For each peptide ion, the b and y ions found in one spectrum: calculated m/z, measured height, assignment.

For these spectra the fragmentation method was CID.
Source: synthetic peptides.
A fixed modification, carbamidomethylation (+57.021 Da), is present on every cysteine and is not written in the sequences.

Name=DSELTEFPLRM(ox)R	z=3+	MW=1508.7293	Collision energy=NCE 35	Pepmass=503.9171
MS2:
(175.119;6) [y1]
(203.066;10) [b2]
(296.173;3) [y4^2+]
(322.154;1) [y2]
(332.109;13) [b3]
(344.700;5) [y5^2+]
(418.234;29) [y6^2+]
(445.193;18) [b4]
(478.255;2) [y3]
(482.755;51) [y7^2+]
(533.279;100) [y8^2+]
(546.241;5) [b5]
(589.821;85) [y9^2+]
(654.342;54) [y10^2+]
(668.316;1) [b11^2+]
(675.283;2) [b6]
(697.858;1) [y11^2+]
(822.352;1) [b7]
(835.461;3) [y6]

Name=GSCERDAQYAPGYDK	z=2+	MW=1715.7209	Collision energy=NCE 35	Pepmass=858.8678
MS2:
(262.140;2) [y2]
(305.091;1) [b3]
(388.653;1) [b7^2+]
(407.193;1) [y7^2+]
(425.203;3) [y3]
(434.134;4) [b4]
(471.222;1) [y8^2+]
(482.225;3) [y4]
(534.214;1) [b9^2+]
(564.254;1) [y10^2+]
(569.733;1) [b10^2+]
(579.277;59) [y5]
(590.235;2) [b5]
(618.259;1) [b11^2+]
(642.304;5) [y11^2+]
(646.770;1) [b12^2+]
(650.314;13) [y6]
(705.262;12) [b6]
(728.302;1) [b13^2+]
(776.299;3) [b7]
(785.815;1) [b14^2+]
(786.841;2) [y13^2+]
(813.378;8) [y7]
(830.357;1) [y14^2+]
(904.358;8) [b8]
(941.436;1) [y8]
(1012.473;8) [y9]
(1067.421;18) [b9]
(1127.500;2) [y10]
(1138.458;100) [b10]
(1235.511;2) [b11]
(1283.601;1) [y11]
(1292.532;3) [b12]
(1412.644;1) [y12]
(1455.596;5) [b13]
(1570.623;7) [b14]
(1572.675;1) [y13]

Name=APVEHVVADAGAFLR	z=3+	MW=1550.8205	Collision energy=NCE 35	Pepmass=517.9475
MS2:
(169.097;2) [b2]
(175.119;2) [y1]
(218.139;3) [y3^2+]
(253.658;2) [y4^2+]
(268.166;1) [b3]
(282.169;3) [y5^2+]
(288.203;7) [y2]
(317.171;5) [b6^2+]
(317.687;10) [y6^2+]
(366.706;40) [b7^2+]
(375.201;5) [y7^2+]
(397.208;1) [b4]
(402.224;22) [b8^2+]
(435.271;44) [y3]
(459.738;43) [b9^2+]
(460.253;30) [y9^2+]
(495.256;42) [b10^2+]
(506.309;42) [y4]
(509.788;6) [y10^2+]
(523.767;10) [b11^2+]
(534.267;7) [b5]
(559.285;14) [b12^2+]
(563.330;100) [y5]
(578.317;2) [y11^2+]
(632.820;3) [b13^2+]
(633.336;19) [b6]
(634.367;30) [y6]
(642.838;5) [y12^2+]
(689.362;4) [b14^2+]
(692.373;27) [y13^2+]
(732.404;21) [b7]
(740.899;7) [y14^2+]
(749.394;26) [y7]
(803.441;10) [b8]
(820.431;31) [y8]
(918.468;9) [b9]
(919.500;6) [y9]
(989.505;2) [b10]
(1018.568;1) [y10]
(1046.526;2) [b11]
(1117.564;1) [b12]
(1155.627;1) [y11]
(1264.632;1) [b13]

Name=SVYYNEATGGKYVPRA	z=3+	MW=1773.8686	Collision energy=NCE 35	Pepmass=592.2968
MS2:
(187.108;7) [b2]
(246.156;1) [y2]
(303.174;1) [y5^2+]
(343.209;1) [y3]
(350.171;5) [b3]
(367.221;1) [y6^2+]
(395.732;1) [y7^2+]
(424.243;2) [y8^2+]
(442.277;1) [y4]
(474.767;2) [y9^2+]
(510.285;2) [y10^2+]
(513.234;2) [b4]
(574.807;2) [y11^2+]
(585.775;1) [b11^2+]
(605.341;1) [y5]
(627.277;1) [b5]
(631.828;15) [y12^2+]
(667.307;1) [b12^2+]
(713.360;28) [y13^2+]
(716.841;1) [b13^2+]
(733.436;1) [y6]
(756.320;1) [b6]
(765.367;1) [b14^2+]
(790.457;1) [y7]
(794.891;100) [y14^2+]
(827.357;1) [b7]
(843.418;1) [b15^2+]
(844.426;2) [y15^2+]
(847.478;1) [y8]
(928.405;1) [b8]
(948.526;1) [y9]
(985.426;1) [b9]
(1019.563;1) [y10]
(1042.448;1) [b10]
(1148.606;1) [y11]
(1170.543;1) [b11]
(1262.649;1) [y12]
(1333.606;1) [b12]
(1425.712;1) [y13]

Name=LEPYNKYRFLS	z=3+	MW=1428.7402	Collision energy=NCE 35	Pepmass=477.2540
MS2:
(219.134;1) [y2]
(243.134;10) [b2]
(340.187;1) [b3]
(343.187;1) [y5^2+]
(366.202;1) [y3]
(407.235;1) [y6^2+]
(464.256;1) [y7^2+]
(503.250;1) [b4]
(522.303;1) [y4]
(532.780;1) [b8^2+]
(545.788;1) [y8^2+]
(594.314;100) [y9^2+]
(606.314;1) [b9^2+]
(658.835;2) [y10^2+]
(662.856;1) [b10^2+]
(685.367;1) [y5]
(745.388;1) [b6]
(813.462;1) [y6]
(927.505;1) [y7]
(1090.568;1) [y8]

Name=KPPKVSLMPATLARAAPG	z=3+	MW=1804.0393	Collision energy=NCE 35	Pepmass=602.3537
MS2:
(173.092;3) [y2]
(226.155;1) [b2]
(236.137;1) [y5^2+]
(244.129;1) [y3]
(275.689;1) [b5^2+]
(315.166;1) [y4]
(319.205;1) [b6^2+]
(323.208;1) [b3]
(328.198;1) [y7^2+]
(375.747;2) [b7^2+]
(378.722;1) [y8^2+]
(414.240;1) [y9^2+]
(441.267;7) [b8^2+]
(451.303;1) [b4]
(462.767;15) [y10^2+]
(471.267;4) [y5]
(489.794;3) [b9^2+]
(525.312;6) [b10^2+]
(528.287;4) [y11^2+]
(542.305;9) [y6]
(550.371;2) [b5]
(575.836;5) [b11^2+]
(628.345;1) [y13^2+]
(632.378;9) [b12^2+]
(637.403;1) [b6]
(655.389;4) [y7]
(667.897;3) [b13^2+]
(745.947;3) [b14^2+]
(750.487;7) [b7]
(756.436;6) [y8]
(781.466;6) [b15^2+]
(790.453;4) [y16^2+]
(816.985;100) [b16^2+]
(827.473;2) [y9]
(838.979;5) [y17^2+]
(865.511;2) [b17^2+]
(881.528;11) [b8]
(924.526;8) [y10]
(978.581;1) [b9]
(1049.618;1) [b10]
(1055.567;2) [y11]
(1150.665;1) [b11]
(1263.749;1) [b12]
(1354.751;1) [y14]

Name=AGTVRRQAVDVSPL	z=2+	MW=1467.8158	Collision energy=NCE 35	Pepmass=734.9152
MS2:
(229.155;2) [y2]
(230.114;1) [b3]
(316.187;1) [y3]
(385.225;1) [b7^2+]
(415.255;1) [y4]
(420.744;1) [b8^2+]
(470.278;2) [b9^2+]
(485.283;1) [b5]
(492.777;1) [y9^2+]
(527.791;100) [b10^2+]
(570.828;1) [y10^2+]
(577.325;3) [b11^2+]
(620.841;5) [b12^2+]
(629.350;1) [y6]
(641.384;1) [b6]
(669.368;3) [b13^2+]
(699.397;2) [y13^2+]
(700.388;1) [y7]
(769.443;1) [b7]
(828.446;1) [y8]
(840.480;1) [b8]
(939.548;1) [b9]
(984.547;1) [y9]
(1054.575;1) [b10]
(1140.648;1) [y10]
(1153.644;1) [b11]
(1239.717;1) [y11]
(1240.676;1) [b12]
(1337.728;1) [b13]

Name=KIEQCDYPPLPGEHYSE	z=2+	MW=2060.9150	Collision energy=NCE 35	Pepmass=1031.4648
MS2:
(371.229;2) [b3]
(398.156;1) [y3]
(466.211;1) [y8^2+]
(499.287;1) [b4]
(535.215;6) [y4]
(563.264;1) [y10^2+]
(566.261;2) [b9^2+]
(659.318;2) [b5]
(664.257;1) [y5]
(671.329;5) [b11^2+]
(702.309;1) [y12^2+]
(721.279;2) [y6]
(764.361;1) [b13^2+]
(774.345;31) [b6]
(782.325;2) [y13^2+]
(818.332;100) [y7]
(832.891;13) [b14^2+]
(846.354;1) [y14^2+]
(910.875;2) [y15^2+]
(914.422;18) [b15^2+]
(931.416;5) [y8]
(937.408;45) [b7]
(957.938;11) [b16^2+]
(967.417;4) [y16^2+]
(1034.461;1) [b8]
(1125.521;96) [y10]
(1131.514;2) [b9]
(1244.598;84) [b10]
(1288.584;34) [y11]
(1341.651;2) [b11]
(1398.672;2) [b12]
(1403.611;3) [y12]
(1527.715;9) [b13]
(1563.642;4) [y13]
(1664.774;1) [b14]
(1691.701;2) [y14]
(1820.743;2) [y15]
(1933.827;1) [y16]

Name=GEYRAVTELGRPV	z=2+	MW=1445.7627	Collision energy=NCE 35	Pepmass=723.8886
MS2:
(215.139;1) [y2]
(350.135;1) [b3]
(371.240;1) [y3]
(428.262;2) [y4]
(453.719;1) [b8^2+]
(471.274;1) [y9^2+]
(506.236;2) [b4]
(510.261;2) [b9^2+]
(538.772;1) [b10^2+]
(541.346;10) [y5]
(549.325;1) [y10^2+]
(577.273;1) [b5]
(616.823;30) [b11^2+]
(630.857;100) [y11^2+]
(665.349;3) [b12^2+]
(670.388;2) [y6]
(676.341;3) [b6]
(695.378;1) [y12^2+]
(771.436;4) [y7]
(777.389;1) [b7]
(870.504;3) [y8]
(906.432;10) [b8]
(941.541;7) [y9]
(1019.516;3) [b9]
(1076.537;2) [b10]
(1232.638;1) [b11]
(1329.691;1) [b12]

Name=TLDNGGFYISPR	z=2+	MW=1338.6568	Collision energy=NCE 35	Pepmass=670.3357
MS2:
(215.139;9) [b2]
(272.172;18) [y2]
(330.166;7) [b3]
(359.204;100) [y3]
(420.224;1) [y7^2+]
(444.209;5) [b4]
(472.288;32) [y4]
(501.230;5) [b5]
(558.252;2) [b6]
(563.270;30) [y10^2+]
(619.812;3) [y11^2+]
(635.351;45) [y5]
(705.320;6) [b7]
(782.420;14) [y6]
(839.441;16) [y7]
(868.384;8) [b8]
(896.462;28) [y8]
(981.468;36) [b9]
(1010.505;19) [y9]
(1068.500;9) [b10]
(1125.532;54) [y10]
(1165.552;1) [b11]
(1238.616;1) [y11]

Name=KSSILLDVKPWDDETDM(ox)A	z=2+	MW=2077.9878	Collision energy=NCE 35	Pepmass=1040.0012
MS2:
(303.166;1) [b3]
(352.117;3) [y3]
(416.250;1) [b4]
(453.165;6) [y4]
(529.334;6) [b5]
(541.334;3) [b10^2+]
(582.208;6) [y5]
(612.248;5) [y10^2+]
(634.374;5) [b11^2+]
(642.419;19) [b6]
(697.234;9) [y6]
(719.296;6) [y12^2+]
(749.401;6) [b13^2+]
(757.445;45) [b7]
(775.838;9) [y13^2+]
(812.261;17) [y7]
(832.380;8) [y14^2+]
(856.514;40) [b8]
(864.446;8) [b15^2+]
(921.960;86) [b16^2+]
(932.438;56) [y16^2+]
(975.954;40) [y17^2+]
(984.609;67) [b9]
(995.477;100) [b17^2+]
(998.341;17) [y8]
(1081.662;3) [b10]
(1095.394;53) [y9]
(1223.489;20) [y10]
(1267.741;11) [b11]
(1322.557;40) [y11]
(1382.768;17) [b12]
(1437.584;10) [y12]
(1497.795;14) [b13]
(1550.668;7) [y13]
(1626.837;3) [b14]
(1663.752;5) [y14]
(1727.885;2) [b15]
(1776.836;1) [y15]
(1842.912;3) [b16]
(1863.868;1) [y16]
(1950.900;1) [y17]

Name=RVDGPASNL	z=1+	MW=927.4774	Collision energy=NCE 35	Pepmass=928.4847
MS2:
(333.177;1) [y3]
(371.204;100) [b3]
(428.225;4) [b4]
(501.267;1) [y5]
(525.278;1) [b5]
(558.288;2) [y6]
(596.315;4) [b6]
(673.315;1) [y7]
(683.347;4) [b7]
(772.384;1) [y8]
(797.390;11) [b8]

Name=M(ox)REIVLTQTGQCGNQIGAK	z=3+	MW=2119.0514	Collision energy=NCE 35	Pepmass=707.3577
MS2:
(218.150;1) [y2]
(258.661;1) [y5^2+]
(275.171;20) [y3]
(304.144;1) [b2]
(323.173;1) [b5^2+]
(344.193;1) [y7^2+]
(379.715;3) [b6^2+]
(388.255;18) [y4]
(424.208;7) [y8^2+]
(430.239;6) [b7^2+]
(433.186;1) [b3]
(488.237;8) [y9^2+]
(494.268;7) [b8^2+]
(516.314;16) [y5]
(516.748;16) [y10^2+]
(544.792;32) [b9^2+]
(546.270;9) [b4]
(567.272;22) [y11^2+]
(573.303;6) [b10^2+]
(630.357;9) [y6]
(631.301;10) [y12^2+]
(637.332;26) [b11^2+]
(645.339;19) [b5]
(681.825;21) [y13^2+]
(687.378;40) [y7]
(717.347;7) [b12^2+]
(738.367;6) [y14^2+]
(758.423;20) [b6]
(787.901;5) [y15^2+]
(844.443;1) [y16^2+]
(847.409;30) [y8]
(859.471;16) [b7]
(866.909;39) [b15^2+]
(908.965;1) [y17^2+]
(923.451;100) [b16^2+]
(951.962;21) [b17^2+]
(975.468;11) [y9]
(987.480;65) [b18^2+]
(987.529;65) [b8]
(1032.489;20) [y10]
(1088.577;7) [b9]
(1133.537;10) [y11]
(1145.598;3) [b10]
(1261.595;1) [y12]
(1273.657;4) [b11]
(1362.643;1) [y13]
(1475.727;1) [y14]

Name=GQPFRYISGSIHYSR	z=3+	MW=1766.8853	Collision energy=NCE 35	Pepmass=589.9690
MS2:
(175.119;3) [y1]
(186.087;26) [b2]
(213.111;1) [y3^2+]
(262.151;9) [y2]
(281.640;47) [y4^2+]
(283.140;1) [b3]
(293.658;1) [b5^2+]
(338.182;12) [y5^2+]
(375.190;2) [b6^2+]
(381.698;7) [y6^2+]
(410.209;20) [y7^2+]
(425.214;64) [y3]
(430.208;1) [b4]
(431.732;9) [b7^2+]
(475.248;6) [b8^2+]
(510.267;5) [y9^2+]
(547.275;8) [b10^2+]
(562.273;100) [y4]
(603.817;3) [b11^2+]
(669.849;6) [y11^2+]
(672.346;22) [b12^2+]
(675.357;18) [y5]
(743.383;15) [y12^2+]
(749.373;11) [b6]
(753.878;15) [b13^2+]
(762.389;15) [y6]
(797.394;5) [b14^2+]
(819.411;27) [y7]
(855.939;2) [y14^2+]
(862.457;17) [b7]
(906.443;47) [y8]
(949.489;6) [b8]
(1006.510;6) [b9]
(1019.527;2) [y9]
(1093.542;12) [b10]
(1182.590;2) [y10]
(1206.627;18) [b11]